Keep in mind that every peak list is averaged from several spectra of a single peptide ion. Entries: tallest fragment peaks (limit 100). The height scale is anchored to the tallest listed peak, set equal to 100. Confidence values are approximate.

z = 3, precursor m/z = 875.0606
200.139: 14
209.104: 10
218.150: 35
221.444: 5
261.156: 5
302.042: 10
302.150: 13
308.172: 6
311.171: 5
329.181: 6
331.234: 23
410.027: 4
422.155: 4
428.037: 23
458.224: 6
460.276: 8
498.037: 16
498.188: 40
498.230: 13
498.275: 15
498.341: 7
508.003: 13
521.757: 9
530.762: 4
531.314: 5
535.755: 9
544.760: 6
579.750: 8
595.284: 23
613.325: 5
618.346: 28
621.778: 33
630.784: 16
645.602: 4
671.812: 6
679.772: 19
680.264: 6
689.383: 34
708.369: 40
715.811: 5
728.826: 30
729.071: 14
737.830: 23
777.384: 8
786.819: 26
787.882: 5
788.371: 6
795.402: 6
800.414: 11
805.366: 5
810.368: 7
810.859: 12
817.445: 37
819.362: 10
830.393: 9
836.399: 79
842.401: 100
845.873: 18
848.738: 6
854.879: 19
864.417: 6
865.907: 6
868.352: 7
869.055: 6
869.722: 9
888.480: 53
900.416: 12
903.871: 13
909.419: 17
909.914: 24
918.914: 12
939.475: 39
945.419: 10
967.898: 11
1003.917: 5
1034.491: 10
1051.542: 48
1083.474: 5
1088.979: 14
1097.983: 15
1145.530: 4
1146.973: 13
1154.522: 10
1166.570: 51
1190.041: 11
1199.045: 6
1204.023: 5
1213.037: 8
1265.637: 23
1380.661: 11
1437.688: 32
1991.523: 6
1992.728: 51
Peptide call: KAEEHISS[Phospho]SHGDVDYAQASAELAK (about even, 60%); alternatively KAEEHISSS[Phospho]HGDVDYAQASAELAK (less likely, 35%)
Positional isomers that this scan does not fully resolve.
Protein match: ATP synthase epsilon chain (atpC, P0A6E6)
Location: 101-124
Organism: Escherichia coli
Peak labels (best match):
218.150: y2
331.234: y3
460.276: y4
531.314: y5
618.346: y6
689.383: y7
817.445: y8
888.480: y9
1051.542: y10
1166.570: y11
1265.637: y12
1380.661: y13
1437.688: y14
787.882: y15^2+
1083.474: y20^2+
200.139: b2
329.181: b3
458.224: b4
595.284: b5
708.369: b6
795.402: b7
679.772: b12^2+
786.819: b14^2+
868.352: b15^2+
903.871: b16^2+
967.898: b17^2+
1146.973: b21^2+
800.414: y8-NH3
865.907: y17-H3PO4^2+
909.419: y18-H3PO4^2+
1199.045: y23-H3PO4^2+
311.171: b3-H2O
777.384: b7-H2O
864.417: b8-H3PO4
544.760: b10-H3PO4^2+
1145.530: b11-H3PO4
630.784: b12-H3PO4^2+
737.830: b14-H3PO4^2+
819.362: b15-H3PO4^2+
854.879: b16-H3PO4^2+
918.914: b17-H3PO4^2+
1097.983: b21-H3PO4^2+
1154.522: b22-H3PO4^2+
1190.041: b23-H3PO4^2+
842.401: p-H3PO4^3+
869.055: p-H2O^3+
680.264: b12^2+ 13C
788.371: y15^2+ 13C
909.914: y18-H3PO4^2+ 13C

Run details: The analysed material came from Escherichia coli. Fragmentation method: HCD.